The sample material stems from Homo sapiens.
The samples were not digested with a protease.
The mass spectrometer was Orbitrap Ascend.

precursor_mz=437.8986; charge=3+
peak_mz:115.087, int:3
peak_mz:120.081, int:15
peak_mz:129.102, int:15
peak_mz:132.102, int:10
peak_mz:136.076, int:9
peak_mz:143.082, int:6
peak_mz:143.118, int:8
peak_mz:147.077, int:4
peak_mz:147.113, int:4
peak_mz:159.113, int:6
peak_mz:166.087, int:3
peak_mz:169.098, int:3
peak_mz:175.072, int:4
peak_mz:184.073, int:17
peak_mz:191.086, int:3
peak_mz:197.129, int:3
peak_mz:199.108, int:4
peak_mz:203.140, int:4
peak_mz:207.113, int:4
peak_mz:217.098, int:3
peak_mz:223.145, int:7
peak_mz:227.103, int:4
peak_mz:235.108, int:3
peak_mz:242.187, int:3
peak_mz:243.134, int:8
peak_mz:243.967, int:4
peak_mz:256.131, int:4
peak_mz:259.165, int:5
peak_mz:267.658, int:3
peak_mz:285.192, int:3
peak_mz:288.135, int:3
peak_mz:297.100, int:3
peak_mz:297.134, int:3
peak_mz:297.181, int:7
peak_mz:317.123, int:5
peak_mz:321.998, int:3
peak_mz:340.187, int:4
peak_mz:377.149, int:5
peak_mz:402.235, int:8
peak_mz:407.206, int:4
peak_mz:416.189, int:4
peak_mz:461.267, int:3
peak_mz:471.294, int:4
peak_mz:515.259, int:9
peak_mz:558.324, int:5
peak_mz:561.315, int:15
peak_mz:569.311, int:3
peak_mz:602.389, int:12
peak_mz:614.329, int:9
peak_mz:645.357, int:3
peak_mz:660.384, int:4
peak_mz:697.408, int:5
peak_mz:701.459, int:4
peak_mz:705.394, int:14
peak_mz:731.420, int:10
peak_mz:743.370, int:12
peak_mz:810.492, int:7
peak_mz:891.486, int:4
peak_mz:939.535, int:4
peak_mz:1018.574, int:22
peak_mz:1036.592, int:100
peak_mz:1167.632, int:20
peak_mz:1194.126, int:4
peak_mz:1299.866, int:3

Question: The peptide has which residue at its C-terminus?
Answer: K = lysine.

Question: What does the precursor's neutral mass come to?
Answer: That works out to 1310.674 Da: (m/z − 1.00728) × 3.

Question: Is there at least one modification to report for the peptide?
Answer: No, none to report.

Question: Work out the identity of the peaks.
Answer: y1+ = 147.113, y4+ = 569.311, y5+ = 697.408, y6+ = 810.492, y7+ = 939.535, y8+ = 1036.592, y9+ = 1167.632, b7+ = 743.370, y1-H2O+ = 129.102, y7-H2O++ = 461.267, y8-H2O+ = 1018.574, internal PEL = 340.187, imm Y = 136.076

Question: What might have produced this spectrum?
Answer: GSMPELKKYMK [confident, 99%]